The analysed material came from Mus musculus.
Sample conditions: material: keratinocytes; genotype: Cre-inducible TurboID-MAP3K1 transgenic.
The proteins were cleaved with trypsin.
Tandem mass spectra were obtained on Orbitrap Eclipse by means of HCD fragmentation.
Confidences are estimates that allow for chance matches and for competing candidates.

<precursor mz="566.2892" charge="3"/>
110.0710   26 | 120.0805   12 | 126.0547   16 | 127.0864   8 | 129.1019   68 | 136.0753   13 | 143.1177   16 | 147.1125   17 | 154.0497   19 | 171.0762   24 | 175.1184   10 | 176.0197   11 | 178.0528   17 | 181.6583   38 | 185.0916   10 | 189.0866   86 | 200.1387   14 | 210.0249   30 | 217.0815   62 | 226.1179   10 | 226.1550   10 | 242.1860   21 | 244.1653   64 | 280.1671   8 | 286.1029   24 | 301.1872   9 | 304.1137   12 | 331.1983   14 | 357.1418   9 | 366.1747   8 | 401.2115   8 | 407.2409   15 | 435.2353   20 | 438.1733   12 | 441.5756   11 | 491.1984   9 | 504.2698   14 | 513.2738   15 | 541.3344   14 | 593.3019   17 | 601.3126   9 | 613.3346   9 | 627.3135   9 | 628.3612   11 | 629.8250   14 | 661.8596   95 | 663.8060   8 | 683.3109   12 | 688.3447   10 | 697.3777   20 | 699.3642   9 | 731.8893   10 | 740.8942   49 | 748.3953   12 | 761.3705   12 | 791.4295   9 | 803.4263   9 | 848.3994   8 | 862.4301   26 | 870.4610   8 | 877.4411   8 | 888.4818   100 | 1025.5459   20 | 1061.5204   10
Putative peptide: SESAPSLHPYSPLSPK
Confidence in the match: 0.99
Not ruled out: none
PTMs: none
Molecular formula: C76H117N19O25
Precursor error: -0.6 ppm
Intensity explained: 61%
Bonds covered: 12 of 15
Protein: RelA-associated inhibitor (Ppp1r13l, Q5I1X5)
Residues: 100-115
Residues whose order the peaks leave open: S1-E2, S6-L7, P12-L13
Matched peaks:
mz,ion
110.0710,H immonium
129.1019,y1-H2O+
136.0753,Y immonium
147.1125,y1+
185.0916,int PS
189.0866,a2+
217.0815,b2+
226.1550,y2-H2O+
244.1653,y2+
286.1029,b3-H2O+
304.1137,b3+
331.1983,y3+
357.1418,b4-H2O+
435.2353,int PSLH
504.2698,y9-H2O++
513.2738,y9++
541.3344,y5+
613.3346,y11++
628.3612,y6+
661.8596,y12++
697.3777,y13++
731.8893,y14-H2O++
740.8942,y14++
791.4295,y7+
888.4818,y8+
1025.5459,y9+